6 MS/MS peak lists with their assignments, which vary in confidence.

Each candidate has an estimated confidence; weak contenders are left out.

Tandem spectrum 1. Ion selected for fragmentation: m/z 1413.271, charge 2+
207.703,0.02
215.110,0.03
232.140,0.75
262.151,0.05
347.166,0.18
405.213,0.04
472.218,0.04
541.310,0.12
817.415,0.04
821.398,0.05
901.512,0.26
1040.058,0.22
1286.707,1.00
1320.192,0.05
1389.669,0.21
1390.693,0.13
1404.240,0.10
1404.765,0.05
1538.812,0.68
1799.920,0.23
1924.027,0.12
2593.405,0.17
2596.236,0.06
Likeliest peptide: LQYLIDLGRVDPSQPIDLTQLVN[Deamidated]GR as its M+1 isotope
Match probability: 85%
Next best: something unlisted (confidence 15%)
Marked peaks:
207.703,0.02 "?"
215.110,0.03 "y2-NH3"
232.140,0.75 "y2"
262.151,0.05 "?"
347.166,0.18 "y3"
405.213,0.04 "b3"
472.218,0.04 "?"
541.310,0.12 "?"
817.415,0.04 "?"
821.398,0.05 "?"
901.512,0.26 "y8"
1040.058,0.22 "y19++"
1286.707,1.00 "b11"
1320.192,0.05 "?"
1389.669,0.21 "?"
1390.693,0.13 "?"
1404.240,0.10 "precursor-NH3++"
1404.765,0.05 "?"
1538.812,0.68 "y14"
1799.920,0.23 "?"
1924.027,0.12 "b17"
2593.405,0.17 "b23"
2596.236,0.06 "?"

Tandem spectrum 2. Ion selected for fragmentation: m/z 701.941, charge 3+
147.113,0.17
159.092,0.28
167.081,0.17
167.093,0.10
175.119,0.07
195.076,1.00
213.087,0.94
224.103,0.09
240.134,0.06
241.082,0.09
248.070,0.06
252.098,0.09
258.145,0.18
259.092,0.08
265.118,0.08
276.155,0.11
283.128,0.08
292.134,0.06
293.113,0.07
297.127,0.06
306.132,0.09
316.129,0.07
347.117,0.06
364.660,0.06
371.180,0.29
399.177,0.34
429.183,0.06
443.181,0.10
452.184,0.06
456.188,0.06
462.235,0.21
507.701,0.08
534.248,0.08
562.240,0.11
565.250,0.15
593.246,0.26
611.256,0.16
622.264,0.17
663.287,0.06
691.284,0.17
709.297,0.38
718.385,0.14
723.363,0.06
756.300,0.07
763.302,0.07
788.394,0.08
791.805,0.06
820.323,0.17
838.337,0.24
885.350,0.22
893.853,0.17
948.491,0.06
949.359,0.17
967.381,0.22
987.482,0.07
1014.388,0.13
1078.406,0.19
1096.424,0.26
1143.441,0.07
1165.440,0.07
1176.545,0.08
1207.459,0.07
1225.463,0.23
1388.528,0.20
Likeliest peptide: [Carbamidomethyl]-EMGFGHYEEEESC[Carbamidomethyl]WEK
Match probability: 65%
Next best: something unlisted (confidence 35%)
Marked peaks:
147.113,0.17 "y1"
159.092,0.28 "Imm-W"
167.081,0.17 "?"
167.093,0.10 "?"
175.119,0.07 "?"
195.076,1.00 "?"
213.087,0.94 "?"
224.103,0.09 "?"
240.134,0.06 "?"
241.082,0.09 "?"
248.070,0.06 "?"
252.098,0.09 "?"
258.145,0.18 "y2-H2O"
259.092,0.08 "?"
265.118,0.08 "?"
276.155,0.11 "y2"
283.128,0.08 "?"
292.134,0.06 "?"
293.113,0.07 "?"
297.127,0.06 "?"
306.132,0.09 "?"
316.129,0.07 "?"
347.117,0.06 "?"
364.660,0.06 "?"
371.180,0.29 "?"
399.177,0.34 "internal GFGH"
429.183,0.06 "?"
443.181,0.10 "?"
452.184,0.06 "?"
456.188,0.06 "?"
462.235,0.21 "y3"
507.701,0.08 "?"
534.248,0.08 "?"
562.240,0.11 "?"
565.250,0.15 "?"
593.246,0.26 "?"
611.256,0.16 "?"
622.264,0.17 "y4"
663.287,0.06 "?"
691.284,0.17 "y5-H2O"
709.297,0.38 "y5"
718.385,0.14 "?"
723.363,0.06 "?"
756.300,0.07 "?"
763.302,0.07 "y11++"
788.394,0.08 "?"
791.805,0.06 "y12++"
820.323,0.17 "y6-H2O"
838.337,0.24 "y6"
885.350,0.22 "?"
893.853,0.17 "y14++"
948.491,0.06 "?"
949.359,0.17 "?"
967.381,0.22 "y7"
987.482,0.07 "?"
1014.388,0.13 "?"
1078.406,0.19 "y8-H2O"
1096.424,0.26 "y8"
1143.441,0.07 "?"
1165.440,0.07 "?"
1176.545,0.08 "?"
1207.459,0.07 "y9-H2O"
1225.463,0.23 "y9"
1388.528,0.20 "y10"

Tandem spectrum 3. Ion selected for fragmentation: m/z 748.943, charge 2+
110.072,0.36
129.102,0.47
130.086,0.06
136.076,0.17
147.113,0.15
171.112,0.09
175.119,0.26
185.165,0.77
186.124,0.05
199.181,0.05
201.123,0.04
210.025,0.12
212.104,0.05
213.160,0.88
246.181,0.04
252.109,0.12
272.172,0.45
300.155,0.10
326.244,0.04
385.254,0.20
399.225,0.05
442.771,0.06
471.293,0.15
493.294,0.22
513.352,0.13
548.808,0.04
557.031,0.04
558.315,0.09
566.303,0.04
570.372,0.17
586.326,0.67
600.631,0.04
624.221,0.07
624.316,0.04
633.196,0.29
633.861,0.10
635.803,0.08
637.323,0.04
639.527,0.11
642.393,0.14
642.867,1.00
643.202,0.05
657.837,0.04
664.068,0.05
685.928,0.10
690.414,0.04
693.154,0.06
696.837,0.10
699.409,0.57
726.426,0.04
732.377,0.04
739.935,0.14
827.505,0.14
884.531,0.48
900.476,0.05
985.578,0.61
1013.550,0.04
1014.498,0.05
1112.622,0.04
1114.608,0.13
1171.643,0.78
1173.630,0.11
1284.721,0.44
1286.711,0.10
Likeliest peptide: VLLGETGK[Carbamidomethyl]EKLPR
Match probability: 75%
Next best: something unlisted (confidence 25%)
Marked peaks:
110.072,0.36 "?"
129.102,0.47 "?"
130.086,0.06 "?"
136.076,0.17 "?"
147.113,0.15 "?"
171.112,0.09 "internal LG"
175.119,0.26 "y1"
185.165,0.77 "a2"
186.124,0.05 "?"
199.181,0.05 "?"
201.123,0.04 "?"
210.025,0.12 "?"
212.104,0.05 "?"
213.160,0.88 "b2"
246.181,0.04 "?"
252.109,0.12 "?"
272.172,0.45 "y2"
300.155,0.10 "internal LGE"
326.244,0.04 "b3"
385.254,0.20 "y3"
399.225,0.05 "?"
442.771,0.06 "y7++"
471.293,0.15 "?"
493.294,0.22 "y8++"
513.352,0.13 "y4"
548.808,0.04 "y9-H2O++"
557.031,0.04 "?"
558.315,0.09 "?"
566.303,0.04 "?"
570.372,0.17 "?"
586.326,0.67 "y10++"
600.631,0.04 "?"
624.221,0.07 "?"
624.316,0.04 "?"
633.196,0.29 "?"
633.861,0.10 "y11-H2O++"
635.803,0.08 "?"
637.323,0.04 "?"
639.527,0.11 "?"
642.393,0.14 "y5"
642.867,1.00 "y11++"
643.202,0.05 "?"
657.837,0.04 "?"
664.068,0.05 "?"
685.928,0.10 "?"
690.414,0.04 "?"
693.154,0.06 "?"
696.837,0.10 "?"
699.409,0.57 "y12++"
726.426,0.04 "?"
732.377,0.04 "?"
739.935,0.14 "precursor-H2O++"
827.505,0.14 "y6"
884.531,0.48 "y7"
900.476,0.05 "?"
985.578,0.61 "y8"
1013.550,0.04 "?"
1014.498,0.05 "?"
1112.622,0.04 "b10"
1114.608,0.13 "?"
1171.643,0.78 "y10"
1173.630,0.11 "?"
1284.721,0.44 "y11"
1286.711,0.10 "?"

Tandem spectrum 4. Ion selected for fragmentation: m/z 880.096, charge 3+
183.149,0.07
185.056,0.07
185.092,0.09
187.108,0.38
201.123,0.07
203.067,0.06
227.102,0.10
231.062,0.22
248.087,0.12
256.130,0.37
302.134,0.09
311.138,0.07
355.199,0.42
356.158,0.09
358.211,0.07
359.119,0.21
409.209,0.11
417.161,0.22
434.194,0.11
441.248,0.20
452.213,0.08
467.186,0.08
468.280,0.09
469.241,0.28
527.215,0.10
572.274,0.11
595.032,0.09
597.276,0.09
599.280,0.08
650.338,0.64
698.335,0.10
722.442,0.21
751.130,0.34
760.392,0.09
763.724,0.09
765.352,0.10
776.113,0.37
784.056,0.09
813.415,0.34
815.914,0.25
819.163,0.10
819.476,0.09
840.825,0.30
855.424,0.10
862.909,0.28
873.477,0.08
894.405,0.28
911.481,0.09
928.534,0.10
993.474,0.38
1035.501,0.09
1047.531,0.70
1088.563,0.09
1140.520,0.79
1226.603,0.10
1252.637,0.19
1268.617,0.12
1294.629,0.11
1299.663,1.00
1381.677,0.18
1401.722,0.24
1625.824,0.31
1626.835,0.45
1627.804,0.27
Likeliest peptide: SVN[Deamidated]DQPSGNLPFLKPDDIQYFDK
Match probability: 99%
Marked peaks:
183.149,0.07 "?"
185.056,0.07 "?"
185.092,0.09 "?"
187.108,0.38 "b2"
201.123,0.07 "?"
203.067,0.06 "?"
227.102,0.10 "?"
231.062,0.22 "?"
248.087,0.12 "?"
256.130,0.37 "?"
302.134,0.09 "b3"
311.138,0.07 "?"
355.199,0.42 "?"
356.158,0.09 "internal PSGN"
358.211,0.07 "internal LPF"
359.119,0.21 "internal N[Deamidated]DQ"
409.209,0.11 "y3"
417.161,0.22 "b4"
434.194,0.11 "?"
441.248,0.20 "?"
452.213,0.08 "?"
467.186,0.08 "?"
468.280,0.09 "?"
469.241,0.28 "internal PSGNL"
527.215,0.10 "b5-H2O"
572.274,0.11 "y4"
595.032,0.09 "?"
597.276,0.09 "?"
599.280,0.08 "?"
650.338,0.64 "?"
698.335,0.10 "?"
722.442,0.21 "?"
751.130,0.34 "?"
760.392,0.09 "?"
763.724,0.09 "?"
765.352,0.10 "?"
776.113,0.37 "?"
784.056,0.09 "?"
813.415,0.34 "y6"
815.914,0.25 "?"
819.163,0.10 "?"
819.476,0.09 "?"
840.825,0.30 "?"
855.424,0.10 "?"
862.909,0.28 "?"
873.477,0.08 "?"
894.405,0.28 "?"
911.481,0.09 "?"
928.534,0.10 "?"
993.474,0.38 "?"
1035.501,0.09 "?"
1047.531,0.70 "y18++"
1088.563,0.09 "?"
1140.520,0.79 "y9"
1226.603,0.10 "?"
1252.637,0.19 "?"
1268.617,0.12 "y10"
1294.629,0.11 "?"
1299.663,1.00 "?"
1381.677,0.18 "?"
1401.722,0.24 "?"
1625.824,0.31 "y13"
1626.835,0.45 "y13 M+1"
1627.804,0.27 "?"

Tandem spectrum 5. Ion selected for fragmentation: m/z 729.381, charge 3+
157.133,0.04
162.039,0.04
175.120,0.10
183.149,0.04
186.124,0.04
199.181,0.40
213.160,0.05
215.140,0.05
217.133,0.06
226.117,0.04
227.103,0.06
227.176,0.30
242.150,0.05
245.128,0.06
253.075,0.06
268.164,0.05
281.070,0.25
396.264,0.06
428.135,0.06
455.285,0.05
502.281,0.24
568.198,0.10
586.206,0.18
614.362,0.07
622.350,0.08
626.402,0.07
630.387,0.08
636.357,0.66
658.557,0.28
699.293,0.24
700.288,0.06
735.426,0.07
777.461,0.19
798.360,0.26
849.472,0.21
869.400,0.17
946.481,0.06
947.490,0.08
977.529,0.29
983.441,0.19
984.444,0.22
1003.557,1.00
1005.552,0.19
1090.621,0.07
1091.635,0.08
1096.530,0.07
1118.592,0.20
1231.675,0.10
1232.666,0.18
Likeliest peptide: C[Pyro-carbamidomethyl]HFSALVANIIQNVPVHQR
Match probability: 75%
Next best: something unlisted (confidence 25%)
Marked peaks:
157.133,0.04 "?"
162.039,0.04 "?"
175.120,0.10 "y1"
183.149,0.04 "?"
186.124,0.04 "?"
199.181,0.40 "?"
213.160,0.05 "?"
215.140,0.05 "?"
217.133,0.06 "?"
226.117,0.04 "?"
227.103,0.06 "?"
227.176,0.30 "?"
242.150,0.05 "?"
245.128,0.06 "?"
253.075,0.06 "a2"
268.164,0.05 "?"
281.070,0.25 "b2"
396.264,0.06 "?"
428.135,0.06 "b3"
455.285,0.05 "?"
502.281,0.24 "?"
568.198,0.10 "b5-H2O"
586.206,0.18 "b5"
614.362,0.07 "?"
622.350,0.08 "?"
626.402,0.07 "?"
630.387,0.08 "?"
636.357,0.66 "y5"
658.557,0.28 "?"
699.293,0.24 "b6"
700.288,0.06 "?"
735.426,0.07 "y6"
777.461,0.19 "?"
798.360,0.26 "b7"
849.472,0.21 "y7"
869.400,0.17 "b8"
946.481,0.06 "?"
947.490,0.08 "?"
977.529,0.29 "y8"
983.441,0.19 "b9"
984.444,0.22 "b9 M+1"
1003.557,1.00 "?"
1005.552,0.19 "?"
1090.621,0.07 "y9"
1091.635,0.08 "?"
1096.530,0.07 "b10"
1118.592,0.20 "?"
1231.675,0.10 "?"
1232.666,0.18 "?"

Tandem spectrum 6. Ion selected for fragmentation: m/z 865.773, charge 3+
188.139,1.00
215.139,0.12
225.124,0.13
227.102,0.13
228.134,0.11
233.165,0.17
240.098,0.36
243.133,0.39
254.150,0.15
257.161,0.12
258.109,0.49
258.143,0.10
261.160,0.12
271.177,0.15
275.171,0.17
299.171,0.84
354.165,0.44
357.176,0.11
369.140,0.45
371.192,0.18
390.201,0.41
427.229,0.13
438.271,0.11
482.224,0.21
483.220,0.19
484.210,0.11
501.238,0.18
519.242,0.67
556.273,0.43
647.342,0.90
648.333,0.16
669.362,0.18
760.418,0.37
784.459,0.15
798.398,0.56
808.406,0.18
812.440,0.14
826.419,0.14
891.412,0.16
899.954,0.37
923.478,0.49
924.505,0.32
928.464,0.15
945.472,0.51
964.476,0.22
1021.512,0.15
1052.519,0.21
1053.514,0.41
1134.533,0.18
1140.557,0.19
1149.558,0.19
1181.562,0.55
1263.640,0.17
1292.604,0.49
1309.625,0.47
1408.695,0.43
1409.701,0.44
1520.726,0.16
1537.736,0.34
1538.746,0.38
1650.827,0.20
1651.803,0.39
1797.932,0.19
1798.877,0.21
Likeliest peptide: [Carbamidomethyl]-LQQELEFLEVQEEYIKDEQK
Match probability: 40%
Next best: something unlisted (confidence 60%)
Marked peaks:
188.139,1.00 "?"
215.139,0.12 "internal EL-CO"
225.124,0.13 "internal EL-H2O"
227.102,0.13 "?"
228.134,0.11 "internal VQ"
233.165,0.17 "internal FL-CO"
240.098,0.36 "internal QE-H2O"
243.133,0.39 "internal EL"
254.150,0.15 "?"
257.161,0.12 "y2-H2O"
258.109,0.49 "internal QE"
258.143,0.10 "y2-NH3"
261.160,0.12 "internal FL"
271.177,0.15 "a2"
275.171,0.17 "y2"
299.171,0.84 "b2"
354.165,0.44 "?"
357.176,0.11 "internal EVQ"
369.140,0.45 "?"
371.192,0.18 "internal QEL"
390.201,0.41 "internal LEF"
427.229,0.13 "b3"
438.271,0.11 "?"
482.224,0.21 "?"
483.220,0.19 "?"
484.210,0.11 "?"
501.238,0.18 "y4-H2O"
519.242,0.67 "y4"
556.273,0.43 "b4"
647.342,0.90 "y5"
648.333,0.16 "?"
669.362,0.18 "b5"
760.418,0.37 "y6"
784.459,0.15 "?"
798.398,0.56 "b6"
808.406,0.18 "?"
812.440,0.14 "?"
826.419,0.14 "?"
891.412,0.16 "?"
899.954,0.37 "?"
923.478,0.49 "y7"
924.505,0.32 "?"
928.464,0.15 "?"
945.472,0.51 "b7"
964.476,0.22 "?"
1021.512,0.15 "?"
1052.519,0.21 "y8"
1053.514,0.41 "?"
1134.533,0.18 "?"
1140.557,0.19 "y18-NH3++"
1149.558,0.19 "?"
1181.562,0.55 "y9"
1263.640,0.17 "?"
1292.604,0.49 "y10-NH3"
1309.625,0.47 "y10"
1408.695,0.43 "y11"
1409.701,0.44 "y11 M+1"
1520.726,0.16 "y12-NH3"
1537.736,0.34 "y12"
1538.746,0.38 "y12 M+1"
1650.827,0.20 "y13"
1651.803,0.39 "?"
1797.932,0.19 "?"
1798.877,0.21 "?"

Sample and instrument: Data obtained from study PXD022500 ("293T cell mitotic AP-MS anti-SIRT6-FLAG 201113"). Species of origin: Homo sapiens. Sample conditions: strain: HEK293T; material: cells; treatment: paclitaxel (mitotic arrest); time: mitosis; medium: DMEM with 10% fetal bovine serum; extract: anti-FLAG immunoprecipitation, in-gel digest. Proteins were proteolysed with trypsin. The instrument was Q Exactive HF, and the fragmentation method was HCD.